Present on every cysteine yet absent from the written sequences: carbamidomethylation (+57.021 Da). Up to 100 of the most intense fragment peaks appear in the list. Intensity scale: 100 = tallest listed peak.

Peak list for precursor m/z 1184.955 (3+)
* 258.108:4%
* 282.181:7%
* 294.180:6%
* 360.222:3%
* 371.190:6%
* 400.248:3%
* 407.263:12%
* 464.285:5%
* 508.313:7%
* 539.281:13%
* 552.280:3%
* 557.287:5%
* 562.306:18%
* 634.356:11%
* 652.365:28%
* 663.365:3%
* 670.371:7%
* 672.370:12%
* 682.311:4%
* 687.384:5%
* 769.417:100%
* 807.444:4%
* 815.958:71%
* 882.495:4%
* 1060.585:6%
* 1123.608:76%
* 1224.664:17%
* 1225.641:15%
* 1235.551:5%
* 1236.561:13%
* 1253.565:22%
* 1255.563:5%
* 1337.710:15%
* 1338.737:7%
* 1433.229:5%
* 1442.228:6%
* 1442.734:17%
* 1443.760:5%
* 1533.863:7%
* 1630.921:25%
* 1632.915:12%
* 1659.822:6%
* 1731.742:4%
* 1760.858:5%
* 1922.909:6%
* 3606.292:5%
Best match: TSSLPAIPNPFPELCGPGSPPVLTPGSLPPSQAAAK
Est. probability: 0.90
Modified residues: only the fixed ones
Molecular formula: C160H254N40O49S
Monoisotopic mass: 3551.8334 Da
Intensity explained: 75%
Protein match: Growth factor receptor-bound protein 10 (GRB10, Q13322)
Organism: Homo sapiens
Residues the ladder does not order: T1-A6, P8-S19, P21-L23, P25-S27, P30-Q32, A33-K36
Explained peaks: 258.108: b_3-H2O, 282.181: internal-LPA, 294.180: internal-PPV, 360.222: y_4, 371.190: b_4-H2O, 407.263: internal-PPVL, 508.313: internal-PPVLT, 539.281: b_6-H2O, 557.287: b_6, 562.306: y_12²⁺, 652.365: b_7-H2O, 670.371: b_7, 672.370: y_7, 769.417: y_8, 807.444: y_17-NH3²⁺, 815.958: y_17²⁺, 882.495: y_9, 1123.608: y_12, 1224.664: y_13, 1433.229: y_29-H2O²⁺, 1442.228: y_29²⁺, 1442.734: y_29²⁺ 13C, 1533.863: y_16, 1630.921: y_17, 1760.858: b_17-H2O, 1922.909: b_19

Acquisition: The analysed material came from Homo sapiens. Sample conditions: strain: K562; treatment: none (nuclear proteome); extract: nuclear extract, FASP digest; method: label-free, SAX fractionation; fraction: SAX pH 6. The digest was prepared with trypsin. Fragmentation was done with HCD.